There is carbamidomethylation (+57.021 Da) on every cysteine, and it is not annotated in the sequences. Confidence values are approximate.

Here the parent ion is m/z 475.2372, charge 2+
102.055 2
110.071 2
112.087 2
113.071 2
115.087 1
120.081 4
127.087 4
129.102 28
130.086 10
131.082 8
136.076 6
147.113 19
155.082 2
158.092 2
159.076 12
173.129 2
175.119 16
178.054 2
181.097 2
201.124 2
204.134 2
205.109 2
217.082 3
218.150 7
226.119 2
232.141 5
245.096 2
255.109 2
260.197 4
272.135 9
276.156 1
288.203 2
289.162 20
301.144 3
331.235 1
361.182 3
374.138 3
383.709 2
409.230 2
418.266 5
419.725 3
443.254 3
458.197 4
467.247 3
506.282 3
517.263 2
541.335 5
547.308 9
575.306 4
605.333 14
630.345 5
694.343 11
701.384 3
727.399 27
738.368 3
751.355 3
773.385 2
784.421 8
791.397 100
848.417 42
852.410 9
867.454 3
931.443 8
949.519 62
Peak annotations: 791.397 -> y7, 848.417 -> y8, 129.102 -> y1-H2O, 727.399 -> y7-CH4SO, 147.113 -> y1, 159.076 -> b2, 694.343 -> y6, 130.086 -> y1-NH3, 547.308 -> y5, 784.421 -> y8-CH4SO, 131.082 -> a2, 218.150 -> y2, 418.266 -> y4, 630.345 -> y6-CH4SO, 127.087 -> int GP-CO, 374.138 -> int PM(ox)E, 217.082 -> int ES, 155.082 -> int GP, 245.096 -> int PM(ox), 201.124 -> y2-NH3, 773.385 -> y7-H2O, 102.055 -> immonium E, 331.235 -> y3
Putative peptide: TGPM(ox)ESLAK
Confidence: very high
Modified residues: oxidation on M4
Formula: C39H68N10O15S
Bond coverage: 8 of 8
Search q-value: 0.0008
Observed mass: 948.460 Da

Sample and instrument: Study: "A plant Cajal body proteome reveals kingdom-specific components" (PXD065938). Material from Nicotiana benthamiana was analysed. The digest was prepared with trypsin. Fragments with a clear isotope pattern were recalculated as singly charged ions.